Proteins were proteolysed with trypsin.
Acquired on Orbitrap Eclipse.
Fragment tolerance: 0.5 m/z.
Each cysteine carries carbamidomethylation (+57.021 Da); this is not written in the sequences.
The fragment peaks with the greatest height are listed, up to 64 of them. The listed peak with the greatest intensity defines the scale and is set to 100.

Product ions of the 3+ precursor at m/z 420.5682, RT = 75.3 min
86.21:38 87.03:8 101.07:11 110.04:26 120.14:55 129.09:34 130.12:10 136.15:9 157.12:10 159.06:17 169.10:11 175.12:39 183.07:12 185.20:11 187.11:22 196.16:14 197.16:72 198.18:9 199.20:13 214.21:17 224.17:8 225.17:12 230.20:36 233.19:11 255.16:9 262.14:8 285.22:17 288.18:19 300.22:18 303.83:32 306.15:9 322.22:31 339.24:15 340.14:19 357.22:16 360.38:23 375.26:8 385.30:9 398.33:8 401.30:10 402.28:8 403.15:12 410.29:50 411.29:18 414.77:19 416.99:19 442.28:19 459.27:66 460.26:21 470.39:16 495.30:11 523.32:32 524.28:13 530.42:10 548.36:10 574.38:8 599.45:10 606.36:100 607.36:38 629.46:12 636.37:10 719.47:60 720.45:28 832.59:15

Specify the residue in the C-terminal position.
R = arginine.

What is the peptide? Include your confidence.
{"QIDALLFHFR": "high, 99%"}

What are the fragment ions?
86.21 → imm L/I
101.07 → a1
110.04 → imm H
120.14 → imm F
157.12 → y1-H2O
175.12 → y1
214.21 → a2
224.17 → b2-H2O
225.17 → b2-NH3
230.20 → y3++
262.14 → b5-H2O++
303.83 → y4++
322.22 → y2
339.24 → b3-H2O
340.14 → b3-NH3
357.22 → b3
360.38 → y5++
401.30 → b7++
414.77 → parent-H2O+++
416.99 → y6++
442.28 → y3-NH3
459.27 → y3
460.26 → y3 13C
523.32 → b5-H2O
524.28 → b5-H2O 13C
606.36 → y4
607.36 → y4 13C
636.37 → b6-H2O
719.47 → y5
720.45 → y5 13C
832.59 → y6

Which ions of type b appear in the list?
b3 and b7.

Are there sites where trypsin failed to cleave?
Count: 0.

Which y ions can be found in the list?
y1, y2, y3, y4, y5 and y6.

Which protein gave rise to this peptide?
Adaptin n terminal region domain-containing protein (TGME49_221940, S8GJK1), residues 663 to 672.